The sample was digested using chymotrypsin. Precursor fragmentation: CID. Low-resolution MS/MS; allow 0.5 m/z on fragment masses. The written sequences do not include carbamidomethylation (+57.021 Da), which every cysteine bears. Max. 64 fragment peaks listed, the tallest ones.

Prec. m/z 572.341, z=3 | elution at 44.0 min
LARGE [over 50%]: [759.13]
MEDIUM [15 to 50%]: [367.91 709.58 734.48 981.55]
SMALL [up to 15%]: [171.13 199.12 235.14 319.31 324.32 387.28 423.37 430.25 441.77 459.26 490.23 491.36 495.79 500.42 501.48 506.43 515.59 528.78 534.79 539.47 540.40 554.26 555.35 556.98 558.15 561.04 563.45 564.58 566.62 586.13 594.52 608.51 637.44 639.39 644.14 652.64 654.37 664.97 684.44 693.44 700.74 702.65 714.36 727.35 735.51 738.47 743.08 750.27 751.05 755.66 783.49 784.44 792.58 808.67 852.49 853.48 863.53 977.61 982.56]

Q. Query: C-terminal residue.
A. Leucine or isoleucine (L/I).

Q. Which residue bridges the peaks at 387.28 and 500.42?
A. The difference is 113.14, which corresponds to leucine or isoleucine (L/I), residue mass 113.08.

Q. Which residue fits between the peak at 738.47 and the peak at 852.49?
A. The match is asparagine (N): gap 114.02, residue mass 114.04.

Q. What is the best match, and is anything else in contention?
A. VVVGRQVNEPHIRVL, 99%

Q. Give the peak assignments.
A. 759.13 y13++ | 367.91 y6++ | 709.58 y12++ | 981.55 b9 | 734.48 y6 | 506.43 y13+++ | 500.42 y4 | 750.27 y13-H2O++ or y13-NH3++ | 808.67 y14++ | 319.31 y5++ | 783.49 b14-H2O++ | 982.56 b9 isotope | 637.44 y5 | 735.51 y6 isotope | 608.51 b11++ | 199.12 b2 | 387.28 y3 | 171.13 a2 | 738.47 b7 | 501.48 y4 isotope | 852.49 b8 | 863.53 y7 | 977.61 y8

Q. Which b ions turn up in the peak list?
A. b2, b7, b8, b9 and b11.

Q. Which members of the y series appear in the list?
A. y3, y4, y5, y6, y7, y8, y12, y13 and y14.

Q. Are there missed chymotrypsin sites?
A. Count: 0.